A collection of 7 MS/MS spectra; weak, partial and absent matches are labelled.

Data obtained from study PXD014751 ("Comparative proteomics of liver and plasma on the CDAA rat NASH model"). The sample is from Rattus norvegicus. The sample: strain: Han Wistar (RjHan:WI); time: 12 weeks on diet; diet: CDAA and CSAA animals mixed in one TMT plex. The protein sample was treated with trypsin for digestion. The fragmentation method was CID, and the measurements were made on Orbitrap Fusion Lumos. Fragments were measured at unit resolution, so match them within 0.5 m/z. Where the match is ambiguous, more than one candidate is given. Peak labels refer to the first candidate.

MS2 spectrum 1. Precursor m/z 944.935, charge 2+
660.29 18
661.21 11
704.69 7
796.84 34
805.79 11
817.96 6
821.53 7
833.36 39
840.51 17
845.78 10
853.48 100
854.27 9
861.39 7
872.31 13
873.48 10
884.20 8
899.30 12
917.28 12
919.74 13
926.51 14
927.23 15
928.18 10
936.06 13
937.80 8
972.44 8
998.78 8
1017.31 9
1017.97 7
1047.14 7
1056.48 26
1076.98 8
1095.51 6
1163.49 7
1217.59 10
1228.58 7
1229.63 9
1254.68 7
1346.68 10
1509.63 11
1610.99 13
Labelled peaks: {"872.31": "y7", "1056.48": "y9 +PS", "833.36": "b6", "1217.59": "b10", "1346.68": "b11 +E", "1509.63": "b12 +Y", "936.06": "precursor-H2O^2"}
First choice: (+229.16)-AQTSSEPSAEEYTLM(+15.99) (prob. 99%)
Formula: C76[13C]4H126N17[15N]O32S | Explained intensity: 22% | Source protein: Glutamate--cysteine ligase catalytic subunit (Gclc, P19468) | Protein's organism: Rattus norvegicus | Termini: one end was not made by the enzyme

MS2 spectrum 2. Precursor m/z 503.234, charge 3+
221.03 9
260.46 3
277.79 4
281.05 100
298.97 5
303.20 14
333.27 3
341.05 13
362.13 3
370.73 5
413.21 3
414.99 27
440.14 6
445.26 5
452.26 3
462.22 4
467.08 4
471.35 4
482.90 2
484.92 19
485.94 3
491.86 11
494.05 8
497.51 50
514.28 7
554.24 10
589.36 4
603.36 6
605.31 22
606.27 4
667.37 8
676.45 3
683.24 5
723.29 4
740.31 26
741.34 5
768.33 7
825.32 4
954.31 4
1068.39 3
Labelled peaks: {"440.14": "y3 +HQR", "221.03": "y3^2", "554.24": "y4 +N", "277.79": "y4^2", "683.24": "y5 +E", "740.31": "y6 +G", "370.73": "y6^2", "452.26": "y7^2 +Y", "589.36": "y9^2 +NC(+57.02)", "445.26": "b2 +(+229.16)-TN", "605.31": "b3 +C(+57.02)", "768.33": "b4 +Y", "825.32": "b5 +G", "413.21": "b5^2", "954.31": "b6 +E", "1068.39": "b7 +N", "603.36": "b8^2 +H", "667.37": "b9^2 +Q", "333.27": "y5-H2O^2", "723.29": "y6-NH3", "303.20": "y2 or a1", "497.51": "precursor-H2O^3", "606.27": "b3 iso1", "741.34": "y6 iso1"}
First choice: (+229.16)-TNC(+57.02)YGENHQR (prob. 99%)
Formula: C58[13C]4H95N20[15N]O21S | Explained intensity: 50% | Source protein: Negative regulator of ubiquitin-like proteins 1 (Nub1, A0ABK0LZ87) | Protein's organism: Rattus norvegicus | Termini: one end was not made by the enzyme

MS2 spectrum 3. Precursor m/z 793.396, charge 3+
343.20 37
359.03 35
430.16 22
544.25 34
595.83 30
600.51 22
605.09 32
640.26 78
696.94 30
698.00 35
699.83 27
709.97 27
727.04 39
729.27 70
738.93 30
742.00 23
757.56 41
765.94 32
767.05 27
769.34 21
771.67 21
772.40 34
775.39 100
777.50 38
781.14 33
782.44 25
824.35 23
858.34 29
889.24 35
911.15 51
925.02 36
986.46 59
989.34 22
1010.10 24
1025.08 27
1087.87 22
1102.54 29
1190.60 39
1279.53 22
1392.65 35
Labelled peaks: {"359.03": "y3 +LAR", "544.25": "y5 +NA", "858.34": "y8 +ENA", "986.46": "y9 +Q", "343.20": "b1 +(+229.16)-I", "824.35": "b5", "1279.53": "b10", "640.26": "b10^2", "1392.65": "b11 +I", "696.94": "b11^2", "1102.54": "b19^2", "430.16": "y4 or b2", "729.27": "y7 or y14^2", "769.34": "y15-NH3^2 or y15-H2O^2"}
First choice: (+229.16)-ISDQC(+47.98)PSSLAIQENANALAR (prob. 35%)

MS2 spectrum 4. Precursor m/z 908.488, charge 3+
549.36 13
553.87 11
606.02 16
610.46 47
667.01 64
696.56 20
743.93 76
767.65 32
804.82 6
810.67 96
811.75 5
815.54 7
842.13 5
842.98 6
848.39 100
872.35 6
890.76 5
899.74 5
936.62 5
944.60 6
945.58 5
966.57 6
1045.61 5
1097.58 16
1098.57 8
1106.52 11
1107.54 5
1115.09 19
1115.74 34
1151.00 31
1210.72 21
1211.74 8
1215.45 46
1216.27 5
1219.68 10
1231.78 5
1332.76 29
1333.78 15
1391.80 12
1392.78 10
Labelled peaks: {"966.57": "y6", "1391.80": "y10", "696.56": "y10^2", "1045.61": "y16^2", "1106.52": "b8", "553.87": "b8^2", "1219.68": "b9 +L", "610.46": "b9^2", "1332.76": "b10 +L", "667.01": "b10^2", "815.54": "b13^2 +PEA", "936.62": "b15^2 +QN", "1115.09": "b16^2 +K(+229.16)", "1151.00": "b17^2 +A", "1215.45": "b18^2 +E", "1107.54": "b8 iso1", "1333.78": "b10 iso1", "1392.78": "y10 iso1"}
First choice: (+229.16)-IYGADDIELLPEAQNK(+229.16)AEIY (prob. 90%)
Formula: C118[13C]8H197N25[15N]2O39 | Explained intensity: 42% | Termini: one end was not made by the enzyme

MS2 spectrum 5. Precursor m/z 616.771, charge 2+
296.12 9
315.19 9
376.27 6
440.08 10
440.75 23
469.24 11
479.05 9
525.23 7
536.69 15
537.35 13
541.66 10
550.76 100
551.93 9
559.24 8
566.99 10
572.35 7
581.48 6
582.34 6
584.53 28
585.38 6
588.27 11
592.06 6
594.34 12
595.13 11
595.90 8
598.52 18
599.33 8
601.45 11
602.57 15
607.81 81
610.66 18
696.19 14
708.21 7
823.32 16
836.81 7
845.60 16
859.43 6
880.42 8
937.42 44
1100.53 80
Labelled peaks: {"296.12": "y2 +YN", "525.23": "y5 +DGG", "582.34": "y6 +G", "696.19": "y8 +GG", "859.43": "y9 +Y", "537.35": "b3 +(+229.16)-GSY", "594.34": "b4 +G", "708.21": "b6 +GG", "823.32": "b7 +D", "880.42": "b8 +G", "937.42": "b9 +G", "1100.53": "b10 +Y", "607.81": "precursor-H2O^2"}
First choice: (+229.16)-GSYGGGDGGYN (prob. 99%)
Formula: C49[13C]4H74N13[15N]O20 | Explained intensity: 43% | Termini: one end was not made by the enzyme

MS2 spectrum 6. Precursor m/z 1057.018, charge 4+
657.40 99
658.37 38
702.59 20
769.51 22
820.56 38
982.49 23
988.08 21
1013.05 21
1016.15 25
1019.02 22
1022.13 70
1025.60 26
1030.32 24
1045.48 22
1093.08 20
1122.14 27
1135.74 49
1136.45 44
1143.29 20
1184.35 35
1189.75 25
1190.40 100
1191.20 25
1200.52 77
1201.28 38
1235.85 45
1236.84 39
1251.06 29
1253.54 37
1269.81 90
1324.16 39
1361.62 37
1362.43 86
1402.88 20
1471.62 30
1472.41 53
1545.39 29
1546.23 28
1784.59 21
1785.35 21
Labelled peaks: {"657.40": "y4", "820.56": "y5 +Y", "1135.74": "y7 +WE", "1022.13": "b15^2", "1361.62": "b21^2", "1471.62": "b23^2 +GY", "1013.05": "b15-H2O^2", "658.37": "y4 iso1"}
First choice: (+229.16)-YWASELQNTVAYQC(+57.02)VQLHGGWGYM(+15.99)WEYPIAK(+229.16) via the M+2 peak (prob. 45%) or (+229.16)-YWASELQN(+0.98)TVAYQC(+57.02)VQLHGGWGYM(+15.99)WEYPIAK(+229.16) via the M+1 peak (prob. 5%)

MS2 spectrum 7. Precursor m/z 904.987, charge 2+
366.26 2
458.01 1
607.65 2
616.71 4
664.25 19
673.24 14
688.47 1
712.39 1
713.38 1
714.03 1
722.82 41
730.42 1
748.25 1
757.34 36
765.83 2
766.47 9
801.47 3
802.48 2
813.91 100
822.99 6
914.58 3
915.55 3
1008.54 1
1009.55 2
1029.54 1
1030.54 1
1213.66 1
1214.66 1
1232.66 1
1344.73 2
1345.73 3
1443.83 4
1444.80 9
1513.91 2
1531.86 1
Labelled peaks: {"366.26": "y3 +SLF", "801.47": "b5", "914.58": "b6 +L", "1344.73": "b10", "1443.83": "b11 +V", "1213.66": "b9-H2O", "1513.91": "b12-NH3", "802.48": "b5 iso1"}
First choice: (+229.16)-ETDLLLDDSLVSLF (prob. 90%)
Formula: C79[13C]4H134N15[15N]O28 | Explained intensity: 7% | Source protein: Peroxiredoxin-5, mitochondrial (Prdx5, Q9R063) | Protein's organism: Rattus norvegicus | Termini: one end was not made by the enzyme